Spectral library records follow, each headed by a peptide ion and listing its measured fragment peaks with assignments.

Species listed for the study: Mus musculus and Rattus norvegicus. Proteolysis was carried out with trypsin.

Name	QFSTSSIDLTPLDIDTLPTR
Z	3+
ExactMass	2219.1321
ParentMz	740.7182
ProductMz int       assignment
-----------------------------
101.071   54        a1
120.081   93        immonium F
129.102   44
136.075   73
175.118   92        y1
183.149   318       int PL-CO
199.107   33        int TP
201.123   107       int SI
211.143   171       int PL
215.139   62        int LT
229.118   124       int ID
231.112   101
242.150   37
248.140   83        a2
274.122   57
276.135   58        b2
312.154   48        int DLT-H2O
316.149   44        int SID
326.170   357       int PLD
330.165   78        int DLT
356.191   75        y3-NH3
373.219   291       y3
387.204   72
403.182   47        int SSID
411.164   37
411.262   48
427.219   49        int DLTP
429.172   74
439.255   44        int PLDI
447.187   61        b4-NH3
486.301   103       y4
516.203   61
531.758   96
551.246   35        b5
554.278   84        int PLDID
570.815   285       y10++
574.291   46
585.232   38
587.351   373       y5
591.261   46
602.253   65
603.242   36
617.310   50
620.263   78        b6-H2O
637.312   39
638.272   56        b6
674.294   40
702.376   378       y6
715.334   51
716.327   38
733.352   45        b7-H2O
815.459   299       y7
848.376   146       b8-H2O
849.369   59        b8-NH3
866.385   233       b8
930.485   556       y8
940.575   47
961.457   43        b9-H2O
995.494   138
1043.570  185       y9
1062.519  49
1122.608  41        y10-H2O
1140.623  1000      y10
1241.666  61        y11
Posterior probability: 99%

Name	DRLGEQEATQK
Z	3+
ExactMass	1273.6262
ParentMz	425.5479
ProductMz int       assignment
-----------------------------
101.071   533       immonium Q
102.055   581       immonium E
110.071   300
129.066   181
129.102   755       y1-H2O
130.086   291       y1-NH3
147.112   493       y1
155.081   126
158.092   130
173.129   132
175.119   668
187.071   131
187.144   323
197.103   120
208.071   131
212.618   116       b4-H2O++
225.098   535
230.113   224
240.096   114
240.134   159
241.081   162
255.109   444       b2-NH3
257.160   180       y2-H2O
258.145   430       y2-NH3
272.134   633       b2
275.171   215       y2
276.166   117
283.139   155
303.199   188
303.671   281
325.221   259
345.224   171
357.226   118       a3
373.186   233
376.217   433       y3
381.692   300
385.217   249       b3
412.226   157
415.191   110
416.206   116
416.679   391
429.247   206       y4-H2O
442.239   774       b4
447.255   559       y4
486.265   125
509.281   181
543.292   278       a5
558.284   170       y5-H2O
571.281   1000      b5
576.295   410       y5
588.310   493
589.321   197
606.333   561
623.310   110
624.318   338
625.319   572
635.294   252
647.281   142
675.273   184
687.330   185       y6-NH3
693.287   175
699.338   281       b6
704.346   112
828.390   156
Posterior probability: 99%